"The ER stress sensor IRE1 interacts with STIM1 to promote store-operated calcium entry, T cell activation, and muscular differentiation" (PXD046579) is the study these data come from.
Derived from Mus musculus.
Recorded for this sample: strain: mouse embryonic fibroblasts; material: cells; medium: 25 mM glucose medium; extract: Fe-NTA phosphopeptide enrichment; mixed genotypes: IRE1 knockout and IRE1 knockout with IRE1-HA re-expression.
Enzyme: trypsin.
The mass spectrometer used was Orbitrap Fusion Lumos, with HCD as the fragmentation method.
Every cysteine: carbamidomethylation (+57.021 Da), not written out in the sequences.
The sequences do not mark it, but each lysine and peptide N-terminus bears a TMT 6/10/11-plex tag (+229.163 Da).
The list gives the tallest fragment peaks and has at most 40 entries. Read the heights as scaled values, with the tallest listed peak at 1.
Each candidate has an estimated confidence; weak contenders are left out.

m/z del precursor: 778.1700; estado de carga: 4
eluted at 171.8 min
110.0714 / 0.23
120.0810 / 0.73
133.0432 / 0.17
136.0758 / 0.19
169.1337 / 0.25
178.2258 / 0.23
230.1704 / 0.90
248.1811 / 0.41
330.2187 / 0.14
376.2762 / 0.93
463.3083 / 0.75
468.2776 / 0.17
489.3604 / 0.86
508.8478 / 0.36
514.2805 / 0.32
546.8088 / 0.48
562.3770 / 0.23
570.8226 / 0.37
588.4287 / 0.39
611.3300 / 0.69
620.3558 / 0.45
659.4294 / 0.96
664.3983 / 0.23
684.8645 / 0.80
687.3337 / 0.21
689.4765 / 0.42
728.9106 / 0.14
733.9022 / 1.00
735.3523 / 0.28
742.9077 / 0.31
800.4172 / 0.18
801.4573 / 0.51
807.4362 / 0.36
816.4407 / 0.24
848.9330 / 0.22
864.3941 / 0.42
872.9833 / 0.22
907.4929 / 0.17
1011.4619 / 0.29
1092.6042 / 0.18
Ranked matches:
1. THPVHPELVSGTFLCLDCQTVIK 99%
Modifications: only the fixed ones | Molecular formula: C133[13C]8H227N33[15N]2O39S2 | Calculated mass: 3108.6506 Da | Precursor mass error: +0.1 ppm | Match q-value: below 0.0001 | Organism: Mus musculus | Stretches of unproven order: T1-H2, P3-V4, P6-E7, S10-T12, C15-Q19
Peaks accounted for:
110.0714 / 0.23 [imm. H]
120.0810 / 0.73 [imm. F]
133.0432 / 0.17 [imm. C(cam)]
136.0758 / 0.19 [n/a]
169.1337 / 0.25 [n/a]
178.2258 / 0.23 [n/a]
230.1704 / 0.90 [intact tag]
248.1811 / 0.41 [n/a]
330.2187 / 0.14 [n/a]
376.2762 / 0.93 [y1]
463.3083 / 0.75 [n/a]
468.2776 / 0.17 [b2]
489.3604 / 0.86 [y2]
508.8478 / 0.36 [n/a]
514.2805 / 0.32 [b7²⁺]
546.8088 / 0.48 [n/a]
562.3770 / 0.23 [n/a]
570.8226 / 0.37 [b8²⁺]
588.4287 / 0.39 [y3]
611.3300 / 0.69 [n/a]
620.3558 / 0.45 [b9²⁺]
659.4294 / 0.96 [n/a]
664.3983 / 0.23 [b4]
684.8645 / 0.80 [n/a]
687.3337 / 0.21 [n/a]
689.4765 / 0.42 [y4]
728.9106 / 0.14 [n/a]
733.9022 / 1.00 [b12-H2O²⁺]
735.3523 / 0.28 [n/a]
742.9077 / 0.31 [b12²⁺]
800.4172 / 0.18 [n/a]
801.4573 / 0.51 [b5]
807.4362 / 0.36 [b13-H2O²⁺]
816.4407 / 0.24 [b13²⁺]
848.9330 / 0.22 [n/a]
864.3941 / 0.42 [n/a]
872.9833 / 0.22 [b14²⁺]
907.4929 / 0.17 [n/a]
1011.4619 / 0.29 [n/a]
1092.6042 / 0.18 [n/a]